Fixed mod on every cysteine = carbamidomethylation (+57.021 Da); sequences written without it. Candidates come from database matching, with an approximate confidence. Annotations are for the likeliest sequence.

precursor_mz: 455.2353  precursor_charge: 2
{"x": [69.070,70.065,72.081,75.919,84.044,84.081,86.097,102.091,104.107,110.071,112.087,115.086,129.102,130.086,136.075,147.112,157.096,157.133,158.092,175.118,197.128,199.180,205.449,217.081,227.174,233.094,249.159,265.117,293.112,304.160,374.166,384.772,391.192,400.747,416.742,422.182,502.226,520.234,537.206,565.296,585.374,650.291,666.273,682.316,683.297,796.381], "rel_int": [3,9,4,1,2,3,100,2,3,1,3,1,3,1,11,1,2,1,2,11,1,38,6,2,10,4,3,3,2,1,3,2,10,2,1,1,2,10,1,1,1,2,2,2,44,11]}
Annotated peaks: 84.044 -> imm. E-H2O, 86.097 -> imm. L/I, 112.087 -> imm. R-NH3, 136.075 -> imm. Y, 158.092 -> y1-NH3, 175.118 -> y1, 199.180 -> a2, 217.081 -> int(ES), 227.174 -> b2, 265.117 -> int(YE-CO), 293.112 -> int(YE), 304.160 -> y2, 374.166 -> y3-NH3, 391.192 -> y3, 502.226 -> y4-H2O, 520.234 -> y4, 666.273 -> y5-NH3, 683.297 -> y5, 796.381 -> y6
Putative peptide: ILYESQ[Deamidated]R
ID confidence: 99%
Next best: nothing close
Mods: deamidation on Q6; Molecular formula: C40H64N10O14; Calculated monoisotopic mass: 908.4603 Da; Precursor mass error: -4.7 ppm; Bond coverage: 6 of 6; Organism: Mus musculus; Precursor neutral mass: 908.456 Da; Order taken from the database: none

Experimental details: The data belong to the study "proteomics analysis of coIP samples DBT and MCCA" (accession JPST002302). The sample was prepared from Mus musculus. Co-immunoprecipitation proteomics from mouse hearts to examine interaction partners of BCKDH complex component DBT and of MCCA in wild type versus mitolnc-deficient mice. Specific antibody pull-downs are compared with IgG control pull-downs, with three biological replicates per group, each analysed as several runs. Conditions of this sample: genotype: wild type; treatment: anti-DBT antibody pull-down. Protein cleavage by trypsin. Note that the data were acquired on Q Exactive with HCD fragmentation.